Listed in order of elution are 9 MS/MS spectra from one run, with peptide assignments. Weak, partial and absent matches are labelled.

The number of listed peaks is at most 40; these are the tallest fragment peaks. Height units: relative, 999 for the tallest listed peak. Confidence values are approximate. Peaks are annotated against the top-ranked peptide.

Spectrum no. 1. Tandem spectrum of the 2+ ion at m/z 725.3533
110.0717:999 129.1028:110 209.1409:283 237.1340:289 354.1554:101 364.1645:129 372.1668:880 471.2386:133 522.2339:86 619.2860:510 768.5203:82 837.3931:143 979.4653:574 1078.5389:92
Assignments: H immonium 110.07; y(1)-H2O 129.10; internal-HV-CO 209.14; internal-HV 237.13; b(3)-H2O 354.16; y(3) 364.16; b(3) 372.17; b(4) 471.24; y(5) 522.23; y(6) 619.29; y(8) 837.39; y(10) 979.47; y(11) 1078.54
Matches:
  AYHVAAAFPSAC(cam)GK (confidence 90%)
Modifications: carbamidomethylation on C12; Elemental formula: C65H96N18O18S

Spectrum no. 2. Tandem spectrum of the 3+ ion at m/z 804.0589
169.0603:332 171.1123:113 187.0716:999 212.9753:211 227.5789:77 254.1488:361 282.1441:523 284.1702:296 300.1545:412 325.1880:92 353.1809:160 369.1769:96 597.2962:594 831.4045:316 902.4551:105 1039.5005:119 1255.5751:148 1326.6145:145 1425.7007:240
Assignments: b(2)-H2O 169.06; internal-GL 171.11; b(2) 187.07; b(3)-H2O 282.14; y(2) 284.17; b(3) 300.15; b(4)-H2O 353.18; y(5) 597.30; y(7) 831.40; y(8) 902.46; y(9) 1039.50; y(11) 1255.58; y(12) 1326.61
Matches:
  EGLADGTIDIVATDHAPHPSEHK (confidence 90%)
Modifications: none; Elemental formula: C103H160N30O37

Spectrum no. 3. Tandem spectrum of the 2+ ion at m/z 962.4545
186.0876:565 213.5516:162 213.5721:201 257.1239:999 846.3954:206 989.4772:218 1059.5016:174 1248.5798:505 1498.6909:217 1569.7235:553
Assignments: b(2) 186.09; b(3) 257.12; y(8) 846.40; b(11)-H2O 989.48; y(11) 1059.50
Matches:
  GQAVASYSTAAAAAAAEEER (confidence 60%)

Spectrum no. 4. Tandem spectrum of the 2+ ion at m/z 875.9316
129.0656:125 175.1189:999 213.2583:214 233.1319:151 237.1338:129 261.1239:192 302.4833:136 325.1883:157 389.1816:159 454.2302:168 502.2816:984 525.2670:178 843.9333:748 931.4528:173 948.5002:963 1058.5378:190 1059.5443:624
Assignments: y(1) 175.12; a(2) 233.13; b(2) 261.12; b(3) 389.18; b(4)-CH4SO 454.23; y(4) 502.28; b(5)-CH4SO 525.27; y(8)-NH3 931.45; y(8) 948.50
Matches:
  M(ox)LQEAVDALFDNGRR (confidence 90%)
Modifications: oxidation on M1; Elemental formula: C73H119N23O25S

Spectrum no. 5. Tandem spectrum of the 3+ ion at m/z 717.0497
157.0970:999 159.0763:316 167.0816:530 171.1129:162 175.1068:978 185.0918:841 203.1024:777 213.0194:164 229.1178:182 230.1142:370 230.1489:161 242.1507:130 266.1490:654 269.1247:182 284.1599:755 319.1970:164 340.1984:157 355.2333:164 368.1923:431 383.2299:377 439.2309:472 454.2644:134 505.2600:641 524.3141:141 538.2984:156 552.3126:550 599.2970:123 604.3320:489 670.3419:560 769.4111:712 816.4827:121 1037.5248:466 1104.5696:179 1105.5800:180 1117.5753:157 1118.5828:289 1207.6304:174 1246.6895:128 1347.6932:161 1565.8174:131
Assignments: a(2) 175.11; b(2)-H2O 185.09; b(2) 203.10; internal-PSV-H2O 266.15; internal-PSV 284.16; y(3) 319.20; internal-PSVV 383.23; internal-PSVVA 454.26; y(5) 505.26; y(6) 604.33; y(8) 816.48; y(11) 1117.58
Matches:
  TTPSVVAFTKDGEVLVGETAK (confidence 90%)
Modifications: none; Elemental formula: C95H157N23O33

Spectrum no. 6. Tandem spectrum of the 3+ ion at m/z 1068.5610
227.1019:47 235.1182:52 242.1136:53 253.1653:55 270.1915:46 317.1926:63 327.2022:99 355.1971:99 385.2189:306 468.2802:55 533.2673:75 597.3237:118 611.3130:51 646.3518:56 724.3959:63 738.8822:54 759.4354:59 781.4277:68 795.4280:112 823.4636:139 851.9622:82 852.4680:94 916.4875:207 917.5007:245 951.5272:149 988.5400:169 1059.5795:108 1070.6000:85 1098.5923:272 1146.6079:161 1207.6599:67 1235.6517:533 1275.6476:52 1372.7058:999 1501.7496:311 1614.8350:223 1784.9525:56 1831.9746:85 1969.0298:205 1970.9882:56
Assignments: internal-PE 227.10; internal-HP 235.12; internal-PSG 242.11; b(2)-NH3 253.17; b(2) 270.19; y(3) 317.19; internal-PSGI 355.20; b(3) 385.22; internal-PSGII 468.28; y(5) 533.27; internal-PSGIIE 597.32; b(5) 611.31; y(6) 646.35; b(6) 724.40; b(13)++ 738.88; y(7) 759.44; b(14)++ 795.43; b(7) 823.46; b(15)++ 851.96; b(15)++ iso1 852.47; b(16)++ 916.49; y(9) 917.50; b(8) 951.53; y(10) 988.54; y(11) 1059.58; a(9) 1070.60; b(9) 1098.59; y(12) 1146.61; a(10) 1207.66; b(10) 1235.65; y(13) 1275.65; y(14) 1372.71; y(15) 1501.75; y(16) 1614.84; y(18) 1784.95; b(16) 1831.97; y(20) 1969.03
Matches:
  LRDPELVQFHPSGIIEPESAAGTLISEAAR (confidence 99%)
Modifications: none; Elemental formula: C141H227N39O46

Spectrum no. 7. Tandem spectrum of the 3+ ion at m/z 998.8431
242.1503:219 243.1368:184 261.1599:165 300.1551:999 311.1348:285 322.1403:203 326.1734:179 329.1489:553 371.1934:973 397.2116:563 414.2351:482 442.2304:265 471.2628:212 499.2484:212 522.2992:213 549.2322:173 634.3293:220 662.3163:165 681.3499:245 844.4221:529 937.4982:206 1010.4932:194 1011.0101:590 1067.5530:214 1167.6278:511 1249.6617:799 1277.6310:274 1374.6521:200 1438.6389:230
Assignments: internal-LF 261.16; b(3) 300.16; internal-GYT 322.14; y(5)++ 326.17; b(4) 371.19; a(5) 414.24; b(5) 442.23; b(6) 499.25; y(4) 522.30; y(5)-NH3 634.33; b(7) 662.32; b(9)-H2O 844.42; y(18)++ 1010.49; y(10) 1249.66
Matches:
  GIEAAGYTVLGTSPEAIDLAEERELFSR (confidence 90%)
Modifications: none; Elemental formula: C131H208N34O46

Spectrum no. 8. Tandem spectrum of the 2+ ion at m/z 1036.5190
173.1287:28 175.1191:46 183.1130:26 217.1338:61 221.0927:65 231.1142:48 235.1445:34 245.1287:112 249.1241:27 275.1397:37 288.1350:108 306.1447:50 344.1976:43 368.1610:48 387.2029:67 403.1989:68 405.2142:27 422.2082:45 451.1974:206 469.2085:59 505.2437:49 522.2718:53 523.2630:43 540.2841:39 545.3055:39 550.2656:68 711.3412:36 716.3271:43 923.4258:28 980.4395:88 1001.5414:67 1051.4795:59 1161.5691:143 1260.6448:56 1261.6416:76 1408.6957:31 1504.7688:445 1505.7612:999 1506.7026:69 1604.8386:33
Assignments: y(1) 175.12; b(2) 221.09; internal-GFT-H2O 288.14; internal-GFT 306.14; internal-VPF 344.20; b(3) 368.16; internal-GFTV 405.21; b(4)-H2O 451.20; b(4) 469.21; y(5) 545.31; b(5)-H2O 550.27; y(10) 1001.54; y(11) 1161.57; y(12) 1260.64; y(12) iso1 1261.64; y(14) 1504.77
Matches:
  YGFTVPFVC(cam)GATNLGEALR (confidence 99%)
Modifications: carbamidomethylation on C9; Elemental formula: C94H142N24O27S

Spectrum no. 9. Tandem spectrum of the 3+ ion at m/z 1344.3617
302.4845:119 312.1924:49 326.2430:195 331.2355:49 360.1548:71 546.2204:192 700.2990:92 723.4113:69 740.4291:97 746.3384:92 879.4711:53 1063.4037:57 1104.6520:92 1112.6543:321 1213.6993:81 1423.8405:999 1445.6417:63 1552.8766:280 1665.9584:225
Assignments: internal-PIT 312.19; b(3) 326.24; y(3) 331.24; internal-PDF 360.15; internal-PDFAD 546.22; b(7) 740.43; b(11)-H2O 1104.65; y(10) 1112.65; y(11) 1213.70; y(13) 1423.84; y(14) 1552.88; y(15) 1665.96
Matches:
  VILVNSNPATIM(ox)TDPDFADATYIEPITPEVIETIIAK (confidence 60%)

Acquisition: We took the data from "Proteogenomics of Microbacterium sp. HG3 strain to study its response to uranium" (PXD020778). The sample was prepared from Microbacterium sp. The sample: strain: HG3. Protease for the digest: trypsin. Measured on Q Exactive HF.